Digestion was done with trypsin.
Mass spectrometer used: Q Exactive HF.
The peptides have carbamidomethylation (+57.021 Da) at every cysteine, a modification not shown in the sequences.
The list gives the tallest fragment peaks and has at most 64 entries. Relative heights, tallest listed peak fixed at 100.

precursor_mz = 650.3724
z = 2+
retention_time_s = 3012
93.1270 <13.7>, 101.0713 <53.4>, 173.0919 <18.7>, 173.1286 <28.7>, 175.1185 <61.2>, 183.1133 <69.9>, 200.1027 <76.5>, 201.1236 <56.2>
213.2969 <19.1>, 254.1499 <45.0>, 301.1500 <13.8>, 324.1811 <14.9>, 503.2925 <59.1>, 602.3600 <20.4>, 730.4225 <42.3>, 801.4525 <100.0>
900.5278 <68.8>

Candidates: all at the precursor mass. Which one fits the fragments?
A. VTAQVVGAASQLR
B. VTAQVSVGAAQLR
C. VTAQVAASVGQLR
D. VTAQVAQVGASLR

D - VTAQVAQVGASLR. Series b and y, matched ions: 5 for A, 4 for B, 5 for C and 7 for D.

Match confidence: near certain
Interpreted peaks:
801.4525  y8
200.1027  internal AQ
183.1133  b2-H2O
900.5278  y9
175.1185  y1
503.2925  y5
201.1236  b2
101.0713  imm Q
254.1499  b3-H2O
730.4225  y7
173.1286  a2
602.3600  y6
173.0919  internal TA
301.1500  internal TAQ